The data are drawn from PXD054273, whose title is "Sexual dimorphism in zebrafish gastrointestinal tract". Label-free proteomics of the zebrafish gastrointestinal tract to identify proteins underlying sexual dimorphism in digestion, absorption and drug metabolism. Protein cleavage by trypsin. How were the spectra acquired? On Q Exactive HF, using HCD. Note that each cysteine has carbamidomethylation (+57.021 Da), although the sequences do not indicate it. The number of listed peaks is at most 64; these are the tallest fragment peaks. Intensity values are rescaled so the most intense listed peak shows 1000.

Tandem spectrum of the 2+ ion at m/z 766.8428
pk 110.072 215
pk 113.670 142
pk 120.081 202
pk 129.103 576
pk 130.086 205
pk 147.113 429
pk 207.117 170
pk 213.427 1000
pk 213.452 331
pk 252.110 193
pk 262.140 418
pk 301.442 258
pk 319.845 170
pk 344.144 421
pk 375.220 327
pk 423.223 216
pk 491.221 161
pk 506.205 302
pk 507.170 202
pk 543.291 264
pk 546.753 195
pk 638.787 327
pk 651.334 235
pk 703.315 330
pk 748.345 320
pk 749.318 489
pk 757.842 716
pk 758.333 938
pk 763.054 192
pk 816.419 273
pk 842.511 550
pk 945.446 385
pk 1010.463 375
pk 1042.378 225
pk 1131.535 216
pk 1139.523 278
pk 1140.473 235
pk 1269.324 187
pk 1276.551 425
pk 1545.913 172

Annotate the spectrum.
precursor-NH3++ 758.333, precursor-H2O++ 757.842, y1-H2O 129.103, y1 147.113, y2 262.140, y8 1010.463, y3 375.220, y10++ 638.787, b4-NH3 506.205, b8-NH3 1042.378, H immonium 110.072, y1-NH3 130.086, F immonium 120.081

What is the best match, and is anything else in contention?
1. QQHEFDNCVLDK - 99%

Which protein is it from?
NADH dehydrogenase [ubiquinone] 1 alpha subcomplex subunit 8 (ndufa8, Q6PC22), residues 103 to 114.

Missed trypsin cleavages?
It has none.